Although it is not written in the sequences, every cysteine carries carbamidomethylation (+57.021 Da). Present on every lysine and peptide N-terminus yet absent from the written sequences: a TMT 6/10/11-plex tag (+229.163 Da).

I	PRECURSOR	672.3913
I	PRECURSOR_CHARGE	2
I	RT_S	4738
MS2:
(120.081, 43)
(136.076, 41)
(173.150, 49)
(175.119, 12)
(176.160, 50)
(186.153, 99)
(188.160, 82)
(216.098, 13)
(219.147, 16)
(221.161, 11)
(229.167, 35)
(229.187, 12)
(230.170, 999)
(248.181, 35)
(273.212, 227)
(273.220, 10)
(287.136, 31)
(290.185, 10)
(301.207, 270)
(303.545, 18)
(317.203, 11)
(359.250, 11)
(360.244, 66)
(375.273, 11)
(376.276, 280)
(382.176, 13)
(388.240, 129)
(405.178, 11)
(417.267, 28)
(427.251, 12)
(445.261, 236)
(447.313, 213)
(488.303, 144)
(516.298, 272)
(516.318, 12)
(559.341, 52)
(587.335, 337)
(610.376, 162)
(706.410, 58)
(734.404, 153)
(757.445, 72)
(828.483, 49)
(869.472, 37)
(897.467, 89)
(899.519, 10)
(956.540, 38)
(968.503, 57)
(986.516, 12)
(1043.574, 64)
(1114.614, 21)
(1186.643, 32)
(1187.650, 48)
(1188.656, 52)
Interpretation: ASGAAFYAK - confident
Chemical formula: C57[13C]8H100N12[15N]2O16; Theoretical neutral mass: 1342.7651 Da; Mass error: +2.2 ppm; Matched intensity: 87%; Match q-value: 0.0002; Protein: Uncharacterized protein (EHUX00137_LOCUS42486, R1C5H6); Position in protein: 209-217; Observed mass: 1342.768 Da
What each peak is: imm. F (120.081); imm. Y (136.076); internal-SGA (216.098); whole tag (230.170); a1 (273.212); internal-SGAA (287.136); b1 (301.207); y1-NH3 (359.250); a2 (360.244); y1 (376.276); internal-AFY (382.176); b2 (388.240); a3 (417.267); b3-H2O (427.251); b3 (445.261); y2 (447.313); a4 (488.303); b4 (516.298); a5 (559.341); b5 (587.335); y3 (610.376); a6 (706.410); b6 (734.404); y4 (757.445); y5 (828.483); a7 (869.472); b7 (897.467); y6 (899.519); y7 (956.540); b8 (968.503); y8 (1043.574)

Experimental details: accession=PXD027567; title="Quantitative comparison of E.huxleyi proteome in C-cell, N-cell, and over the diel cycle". Sample from Emiliania huxleyi. Protease used: trypsin. Instrument: Q Exactive HF, HCD.